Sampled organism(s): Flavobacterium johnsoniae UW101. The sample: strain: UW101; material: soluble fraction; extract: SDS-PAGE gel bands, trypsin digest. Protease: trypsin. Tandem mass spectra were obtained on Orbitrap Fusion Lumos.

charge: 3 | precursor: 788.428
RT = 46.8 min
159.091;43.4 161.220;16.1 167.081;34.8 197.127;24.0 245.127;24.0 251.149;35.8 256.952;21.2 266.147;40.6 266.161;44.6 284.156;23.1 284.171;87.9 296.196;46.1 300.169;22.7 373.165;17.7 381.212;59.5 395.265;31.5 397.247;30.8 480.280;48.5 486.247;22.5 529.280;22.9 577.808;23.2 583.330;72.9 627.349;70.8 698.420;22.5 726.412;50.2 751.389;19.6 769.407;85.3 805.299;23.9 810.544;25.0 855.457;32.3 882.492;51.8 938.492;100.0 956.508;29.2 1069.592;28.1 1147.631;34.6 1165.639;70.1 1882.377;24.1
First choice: FPSPVVVETIEPSVLWWIHK 0.95
PTMs: none
Formula: C116H171N25O28
Calculated monoisotopic mass: 2362.2725 Da
Explained intensity: 79%
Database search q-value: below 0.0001
Protein match: Cyclic nucleotide-binding protein (Fjoh_2842, A5FFZ9)
Organism: Flavobacterium johnsoniae
Order not shown by the fragments: F1-P2, S3-V6, P12-V14, W17-I18, H19-K20
Annotated peaks: 938.492: b9-H2O, 284.171: y2, 769.407: y5, 583.330: y4, 627.349: b6, 1165.639: y9, 381.212: PSPV internal, 882.492: y6, 726.412: b7, 480.280: PSPVV internal, 296.196: PVV internal, 266.161: y2-H2O, 159.091: imm(W), 251.149: IH internal, 1147.631: y9-H2O, 855.457: b8, 395.265: PVVV internal, 956.508: b9, 1069.592: b10, 197.127: PV internal, 245.127: b2, 300.169: LW internal, 698.420: a7, 486.247: LWW internal, 373.165: WW internal